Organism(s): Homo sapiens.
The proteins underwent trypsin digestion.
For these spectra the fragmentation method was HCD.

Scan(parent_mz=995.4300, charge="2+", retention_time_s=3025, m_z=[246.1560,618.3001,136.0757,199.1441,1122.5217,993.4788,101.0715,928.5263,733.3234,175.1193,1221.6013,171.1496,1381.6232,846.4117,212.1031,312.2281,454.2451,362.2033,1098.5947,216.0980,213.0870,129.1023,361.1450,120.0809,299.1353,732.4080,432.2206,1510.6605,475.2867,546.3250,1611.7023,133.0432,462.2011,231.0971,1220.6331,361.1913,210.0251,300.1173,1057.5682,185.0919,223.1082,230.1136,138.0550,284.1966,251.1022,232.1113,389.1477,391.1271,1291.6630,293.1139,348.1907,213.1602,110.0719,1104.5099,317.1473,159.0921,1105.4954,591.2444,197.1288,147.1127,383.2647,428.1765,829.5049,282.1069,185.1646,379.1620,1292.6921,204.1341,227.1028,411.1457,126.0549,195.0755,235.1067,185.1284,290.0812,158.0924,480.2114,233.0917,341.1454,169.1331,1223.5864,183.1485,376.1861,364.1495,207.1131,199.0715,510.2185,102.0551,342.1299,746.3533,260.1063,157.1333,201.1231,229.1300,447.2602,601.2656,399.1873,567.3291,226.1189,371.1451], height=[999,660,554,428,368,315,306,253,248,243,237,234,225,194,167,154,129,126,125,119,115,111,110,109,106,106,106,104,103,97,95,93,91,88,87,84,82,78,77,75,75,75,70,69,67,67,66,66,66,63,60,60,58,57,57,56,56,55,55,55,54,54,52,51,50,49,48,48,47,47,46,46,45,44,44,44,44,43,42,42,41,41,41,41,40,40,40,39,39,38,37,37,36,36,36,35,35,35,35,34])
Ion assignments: [(175.1193, "y1+ +R"), (246.1560, "y2+ +A"), (432.2206, "y4+ +AD"), (618.3001, "y5+ +W"), (733.3234, "y6+ +D"), (846.4117, "y7+ +L"), (993.4788, "y8+ +F"), (1122.5217, "y9+ +E"), (1221.6013, "y10+ +V"), (1381.6232, "y11+ +C[+57.0215]"), (1510.6605, "y12+ +E"), (1611.7023, "y13+ +T"), (251.1022, "b2+ +YS"), (379.1620, "b3+ +Q"), (480.2114, "b4+ +T"), (158.0924, "y1-NH3+"), (229.1300, "y2-NH3+"), (1104.5099, "y9-H2O+"), (1105.4954, "y9-NH3+"), (233.0917, "b2-H2O+"), (462.2011, "b4-H2O+"), (591.2444, "b5-H2O+"), (223.1082, "a2+"), (212.1031, "int. QT-H2O"), (213.0870, "int. TE-H2O"), (216.0980, "int. SQ"), (230.1136, "int. QT"), (231.0971, "int. TE"), (232.1113, "int. C[+57.0215]V-CO"), (260.1063, "int. C[+57.0215]V"), (290.0812, "int. EC[+57.0215]"), (299.1353, "int. SQT-H2O"), (317.1473, "int. SQT"), (376.1861, "int. VEF"), (389.1477, "int. EC[+57.0215]V"), (391.1271, "int. TEC[+57.0215]"), (101.0715, "imm Q"), (102.0551, "imm E"), (120.0809, "imm F"), (133.0432, "imm C(cam)"), (136.0757, "imm Y"), (159.0921, "imm W")]
Peptide call: YSQTEC[+57.0215]VEFLDWADAR
ID confidence: highly likely
PTMs: carbamidomethylation on C6
Theoretical neutral mass: 1988.8574 Da
Precursor mass error: -6.0 ppm
Cleavages seen: 13 of 15
Species: Homo sapiens
Measured neutral mass: 1988.845 Da
Stretches of unproven order: Y1-S2, A13-D14